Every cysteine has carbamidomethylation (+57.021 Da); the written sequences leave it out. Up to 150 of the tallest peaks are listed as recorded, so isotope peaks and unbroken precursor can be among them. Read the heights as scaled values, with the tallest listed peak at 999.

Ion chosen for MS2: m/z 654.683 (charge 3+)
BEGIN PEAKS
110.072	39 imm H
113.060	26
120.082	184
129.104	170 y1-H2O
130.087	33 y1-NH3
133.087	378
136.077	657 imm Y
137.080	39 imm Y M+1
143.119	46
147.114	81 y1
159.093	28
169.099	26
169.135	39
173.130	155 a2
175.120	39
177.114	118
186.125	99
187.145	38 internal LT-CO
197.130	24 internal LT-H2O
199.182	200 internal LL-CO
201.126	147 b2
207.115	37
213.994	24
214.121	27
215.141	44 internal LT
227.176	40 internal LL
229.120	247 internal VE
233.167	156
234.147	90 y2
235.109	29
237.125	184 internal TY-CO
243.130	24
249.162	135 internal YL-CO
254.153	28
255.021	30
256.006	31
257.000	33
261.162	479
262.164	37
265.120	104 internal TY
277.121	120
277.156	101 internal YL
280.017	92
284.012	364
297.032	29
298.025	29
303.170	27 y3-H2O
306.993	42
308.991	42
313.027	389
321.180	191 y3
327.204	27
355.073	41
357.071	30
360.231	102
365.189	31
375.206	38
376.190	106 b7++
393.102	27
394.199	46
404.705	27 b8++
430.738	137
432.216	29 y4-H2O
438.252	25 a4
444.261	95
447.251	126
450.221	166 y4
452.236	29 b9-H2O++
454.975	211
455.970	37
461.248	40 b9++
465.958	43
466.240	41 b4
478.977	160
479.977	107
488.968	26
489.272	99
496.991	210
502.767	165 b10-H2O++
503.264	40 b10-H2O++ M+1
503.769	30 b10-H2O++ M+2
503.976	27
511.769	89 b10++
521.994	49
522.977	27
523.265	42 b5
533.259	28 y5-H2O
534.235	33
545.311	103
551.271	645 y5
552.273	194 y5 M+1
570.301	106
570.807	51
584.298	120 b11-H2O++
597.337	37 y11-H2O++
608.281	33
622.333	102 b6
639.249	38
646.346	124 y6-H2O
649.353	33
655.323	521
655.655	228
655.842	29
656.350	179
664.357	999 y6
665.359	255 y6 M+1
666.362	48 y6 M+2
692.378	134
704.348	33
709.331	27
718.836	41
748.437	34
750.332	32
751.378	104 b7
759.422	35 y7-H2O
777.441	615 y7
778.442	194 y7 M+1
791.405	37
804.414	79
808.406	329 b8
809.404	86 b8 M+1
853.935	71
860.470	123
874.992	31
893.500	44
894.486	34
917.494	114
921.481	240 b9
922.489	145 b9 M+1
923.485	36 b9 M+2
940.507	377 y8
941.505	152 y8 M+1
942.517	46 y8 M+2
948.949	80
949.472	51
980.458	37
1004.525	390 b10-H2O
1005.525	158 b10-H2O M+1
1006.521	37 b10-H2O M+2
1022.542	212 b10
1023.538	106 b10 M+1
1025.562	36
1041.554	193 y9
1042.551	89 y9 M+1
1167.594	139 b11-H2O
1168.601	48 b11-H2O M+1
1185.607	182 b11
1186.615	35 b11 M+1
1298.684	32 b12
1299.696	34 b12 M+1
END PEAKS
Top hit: TVQHGVEGLTYLLTESSK
Estimated confidence: 0.99
Modified residues: none
Molecular formula: C86H140N22O30
Calculated monoisotopic mass: 1961.0106 Da
Matched intensity: 59%
Cleavages seen: 15 of 17
Protein match: COMM domain-containing protein 2 (COMMD2, Q86X83)
Position in protein: 57-74
Precursor neutral mass: 1961.027 Da
Residues the ladder does not order: T1-V2, Q3-H4

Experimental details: Origin (species): Homo sapiens. The fragmentation method was HCD.